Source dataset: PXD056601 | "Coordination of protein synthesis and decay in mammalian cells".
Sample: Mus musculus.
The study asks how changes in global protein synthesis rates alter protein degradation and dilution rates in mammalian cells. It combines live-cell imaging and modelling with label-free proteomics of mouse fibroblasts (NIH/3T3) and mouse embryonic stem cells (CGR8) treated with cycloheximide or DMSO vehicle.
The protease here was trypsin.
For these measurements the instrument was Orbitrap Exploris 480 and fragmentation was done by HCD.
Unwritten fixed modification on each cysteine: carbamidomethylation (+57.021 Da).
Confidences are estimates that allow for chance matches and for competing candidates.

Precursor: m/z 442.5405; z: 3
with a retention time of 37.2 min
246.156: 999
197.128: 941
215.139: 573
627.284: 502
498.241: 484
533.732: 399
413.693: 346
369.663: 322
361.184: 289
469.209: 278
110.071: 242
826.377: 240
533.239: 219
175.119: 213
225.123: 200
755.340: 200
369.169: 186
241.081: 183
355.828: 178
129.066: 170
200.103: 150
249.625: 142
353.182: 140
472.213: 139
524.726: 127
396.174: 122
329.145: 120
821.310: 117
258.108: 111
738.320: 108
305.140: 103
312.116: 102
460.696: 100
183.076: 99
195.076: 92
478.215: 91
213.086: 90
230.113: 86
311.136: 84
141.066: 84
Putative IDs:
  ELQEAQEHDAR (confidence 99%)
Modifications: none; Mass error: -0.8 ppm; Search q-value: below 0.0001; Protein's organism: Mus musculus; Order not shown by the fragments: E1-Q3
Peak identities:
mz,ion
110.071,imm. H
175.119,y1
200.103,int(AQ)
215.139,a2
225.123,b2-H2O
230.113,int(QE-CO)
246.156,y2
249.625,y4 2+
258.108,int(QE)
305.140,y5-H2O 2+
311.136,int(QEA-H2O)
329.145,int(QEA)
353.182,b3-H2O
361.184,y3
369.169,y6-H2O 2+
369.663,y6-NH3 2+
413.693,y7 2+
469.209,y8-H2O 2+
478.215,y8 2+
498.241,y4
533.239,y9-H2O 2+
533.732,y9-NH3 2+
627.284,y5
738.320,y6-NH3
755.340,y6
826.377,y7